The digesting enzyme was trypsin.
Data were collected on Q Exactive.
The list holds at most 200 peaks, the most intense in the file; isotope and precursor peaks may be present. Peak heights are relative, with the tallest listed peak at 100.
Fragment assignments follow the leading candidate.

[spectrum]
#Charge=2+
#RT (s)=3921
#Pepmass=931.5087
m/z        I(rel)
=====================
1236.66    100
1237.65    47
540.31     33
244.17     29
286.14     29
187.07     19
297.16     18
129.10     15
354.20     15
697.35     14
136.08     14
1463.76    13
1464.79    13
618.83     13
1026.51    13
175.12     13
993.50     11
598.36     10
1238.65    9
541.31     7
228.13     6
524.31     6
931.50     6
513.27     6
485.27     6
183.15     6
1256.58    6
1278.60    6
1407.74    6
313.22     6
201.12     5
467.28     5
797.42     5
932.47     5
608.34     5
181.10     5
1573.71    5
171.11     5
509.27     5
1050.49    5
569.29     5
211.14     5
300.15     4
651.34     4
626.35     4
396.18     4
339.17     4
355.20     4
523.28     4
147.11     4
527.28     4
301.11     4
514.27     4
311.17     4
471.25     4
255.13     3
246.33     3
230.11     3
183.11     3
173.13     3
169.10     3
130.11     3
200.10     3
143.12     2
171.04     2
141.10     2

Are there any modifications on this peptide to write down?
None.

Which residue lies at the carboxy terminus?
Lysine, written K.

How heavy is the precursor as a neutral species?
Neutral mass: 1861.003 Da; formula: (m/z − 1.00728) × 2.

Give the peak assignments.
147.11: y1 +K; 244.17: y2 +P; 540.31: y5 +PAQ; 1026.51: y9; 1236.66: y11 +PL; 618.83: y11^2; 187.07: b2 +GE; 286.14: b3 +V; 513.27: b6 +LGG; 626.35: b7 +L; 129.10: y1-18; 355.20: y3-17; 523.28: y5-17; 651.34: y6-17; 608.34: b7-18; 485.27: a6; 598.36: a7; 931.50: parent^2; 141.10: int PA-28; 143.12: int LG-28; 169.10: int PA; 171.11: int LG; 183.15: int LP-28; 200.10: int AQ; 211.14: int LP; 228.13: int LGG; 230.11: int TQ; 297.16: int QPA; 569.29: int PLTQE; 697.35: int PLTQEQ; 130.11: y1-18 M+1; 514.27: b6 M+1; 541.31: y5 M+1; 1237.65: y11 M+1; 1238.65: y11 M+2

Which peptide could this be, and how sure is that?
- GEVLGGLPLTQEQPAQPK	confident

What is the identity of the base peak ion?
m/z 1236.66 is due to y11, that is, the last 11 residues (PLTQEQPAQPK), charge 1+.

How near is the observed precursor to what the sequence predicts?
The error is +4.5 ppm relative to the theoretical m/z of 931.5045.

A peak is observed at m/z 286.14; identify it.
The m/z 286.14 peak is b3, meaning the first 3 residues (GEV), charge 1+.

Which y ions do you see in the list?
y1, y2, y5, y9 and y11.